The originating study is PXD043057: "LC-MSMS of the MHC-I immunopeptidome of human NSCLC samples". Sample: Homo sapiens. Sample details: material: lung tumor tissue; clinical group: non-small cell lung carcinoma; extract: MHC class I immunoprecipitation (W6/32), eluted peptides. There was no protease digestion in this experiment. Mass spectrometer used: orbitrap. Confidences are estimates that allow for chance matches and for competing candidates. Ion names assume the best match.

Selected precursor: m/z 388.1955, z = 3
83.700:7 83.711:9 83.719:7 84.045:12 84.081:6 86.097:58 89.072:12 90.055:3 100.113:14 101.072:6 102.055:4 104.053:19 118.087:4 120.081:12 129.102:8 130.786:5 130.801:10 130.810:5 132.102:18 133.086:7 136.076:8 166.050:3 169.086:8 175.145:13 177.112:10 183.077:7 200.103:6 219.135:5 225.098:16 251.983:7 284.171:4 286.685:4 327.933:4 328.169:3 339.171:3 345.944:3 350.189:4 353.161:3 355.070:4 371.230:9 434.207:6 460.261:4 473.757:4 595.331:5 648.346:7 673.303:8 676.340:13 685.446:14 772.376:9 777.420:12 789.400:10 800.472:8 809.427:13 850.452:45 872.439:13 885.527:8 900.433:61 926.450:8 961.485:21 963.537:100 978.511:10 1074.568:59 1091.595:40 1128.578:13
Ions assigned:
ion	m/z
b2 +SH	225.098
b5 +EKL	595.331
b7 +VD	809.427
immonium E-H2O	84.045
immonium K-NH3	84.081
immonium L/I	86.097
immonium E	102.055
immonium F	120.081
Top hit: SHEKLVDSTF, 30%; else something unlisted, 70%
Observed mass: 1161.565 Da